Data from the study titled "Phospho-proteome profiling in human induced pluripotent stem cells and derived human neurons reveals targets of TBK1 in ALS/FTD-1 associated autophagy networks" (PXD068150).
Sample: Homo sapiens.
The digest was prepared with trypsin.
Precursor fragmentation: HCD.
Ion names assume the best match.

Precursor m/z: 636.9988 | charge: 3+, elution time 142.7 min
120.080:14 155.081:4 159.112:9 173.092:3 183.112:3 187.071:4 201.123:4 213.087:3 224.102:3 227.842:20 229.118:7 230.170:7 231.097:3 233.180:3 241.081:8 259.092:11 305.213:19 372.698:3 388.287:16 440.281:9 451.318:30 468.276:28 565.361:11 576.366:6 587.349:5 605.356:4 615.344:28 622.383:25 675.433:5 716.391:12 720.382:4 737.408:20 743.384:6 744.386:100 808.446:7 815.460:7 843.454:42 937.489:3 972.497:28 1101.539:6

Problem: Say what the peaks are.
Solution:
- y1, 451.32
- y2, 565.36
- y3, 622.38
- y4, 737.41
- y5, 808.45
- y6, 937.49
- b1, 468.28
- b2, 615.34
- b3, 744.39
- b4, 843.45
- b5, 972.50
- b6, 1101.54
- y3-NH3, 605.36
- y4-NH3, 720.38
- a1, 440.28
- a2, 587.35
- a3, 716.39
- a4, 815.46
- AD internal, 187.07
- EV-CO internal, 201.12
- EV internal, 229.12
- EE-CO internal, 231.10
- EE-H2O internal, 241.08
- EE internal, 259.09
- immonium F, 120.08
- tag ion, 305.21

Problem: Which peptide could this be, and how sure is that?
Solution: [TMTpro]-YFEVEEADGNK[TMTpro]
Match confidence: confident, 99%

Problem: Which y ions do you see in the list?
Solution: y1, y2, y3, y4, y5 and y6.

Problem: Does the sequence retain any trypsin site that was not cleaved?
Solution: None present.

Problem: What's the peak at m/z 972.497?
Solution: The peak at m/z 972.497 is the ion b5, which here means the first 5 residues (YFEVE), charge 1+.